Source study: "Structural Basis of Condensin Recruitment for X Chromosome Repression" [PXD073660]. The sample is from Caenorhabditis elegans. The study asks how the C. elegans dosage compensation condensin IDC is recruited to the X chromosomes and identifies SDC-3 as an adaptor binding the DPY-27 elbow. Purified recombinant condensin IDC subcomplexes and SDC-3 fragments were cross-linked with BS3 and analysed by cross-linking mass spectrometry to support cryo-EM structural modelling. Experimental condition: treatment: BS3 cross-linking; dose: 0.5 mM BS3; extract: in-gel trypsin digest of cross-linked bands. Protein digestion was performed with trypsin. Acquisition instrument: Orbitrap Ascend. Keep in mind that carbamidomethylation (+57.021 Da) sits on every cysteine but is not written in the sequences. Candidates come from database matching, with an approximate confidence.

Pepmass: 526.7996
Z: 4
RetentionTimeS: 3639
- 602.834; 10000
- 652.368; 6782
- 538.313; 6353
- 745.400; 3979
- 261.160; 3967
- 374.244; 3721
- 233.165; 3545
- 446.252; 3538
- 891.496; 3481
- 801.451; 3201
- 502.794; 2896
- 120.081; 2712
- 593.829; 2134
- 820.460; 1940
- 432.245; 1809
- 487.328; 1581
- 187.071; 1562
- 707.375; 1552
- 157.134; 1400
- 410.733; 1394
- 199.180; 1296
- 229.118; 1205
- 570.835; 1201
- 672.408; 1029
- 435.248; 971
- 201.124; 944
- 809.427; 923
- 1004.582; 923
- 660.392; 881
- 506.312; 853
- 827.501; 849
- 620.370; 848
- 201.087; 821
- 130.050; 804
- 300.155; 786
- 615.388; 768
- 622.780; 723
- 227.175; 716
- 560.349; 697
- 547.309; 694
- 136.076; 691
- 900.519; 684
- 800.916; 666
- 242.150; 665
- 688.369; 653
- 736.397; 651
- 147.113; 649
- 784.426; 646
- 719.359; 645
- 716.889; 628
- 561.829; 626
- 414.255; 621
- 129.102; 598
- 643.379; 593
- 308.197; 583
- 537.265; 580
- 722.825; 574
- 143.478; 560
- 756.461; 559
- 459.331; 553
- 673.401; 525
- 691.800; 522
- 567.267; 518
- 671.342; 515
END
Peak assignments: F immonium at 120.081, y1-H2O at 129.102, y1 at 147.113, GE internal at 187.071, LI-CO internal at 199.180, EA internal at 201.087, EV-CO internal at 201.124, LI internal at 227.175, EV internal at 229.118, a2 at 233.165, LQ internal at 242.150, b2 at 261.160, VEA internal at 300.155, b3 at 374.244, y7 2+ at 410.733, y8-CH4SO 2+ at 414.255, y4 at 432.245, y12 3+ at 435.248, y8 2+ at 446.252, a4 at 459.331, b4 at 487.328, y9 2+ at 502.794, y10-CH4SO 2+ at 506.312, y10 2+ at 538.313, y11-CH4SO 2+ at 570.835, y11-H2O 2+ at 593.829, y11 2+ at 602.834, b5 at 615.388, y12-CH4SO 2+ at 620.370, y6-CH4SO at 643.379, y12 2+ at 652.368, b6 at 672.408, y6 at 707.375, y13 2+ at 716.889, y14-H2O 2+ at 736.397, y14 2+ at 745.400, y7-CH4SO at 756.461, b7-NH3 at 784.426, y15-NH3 2+ at 800.916, b7 at 801.451, y15 2+ at 809.427, y7 at 820.460, y8-CH4SO at 827.501, y8 at 891.496, b8 at 900.519, y9 at 1004.582
Peptide call: FLILQGEVEAIALM(ox)KPTSK
How sure: firm
Also possible: none in contention
Monoisotopic mass: 2103.1650 Da
Share of listed intensity explained: 88%
Cleavages seen: 14 of 18
Protein: Chromosome condensation protein dpy-27 (dpy-27, P48996)
Residues: 234-252
Organism: Caenorhabditis elegans
Residues whose order the peaks leave open: F1-L2, M14-K15, P16-S18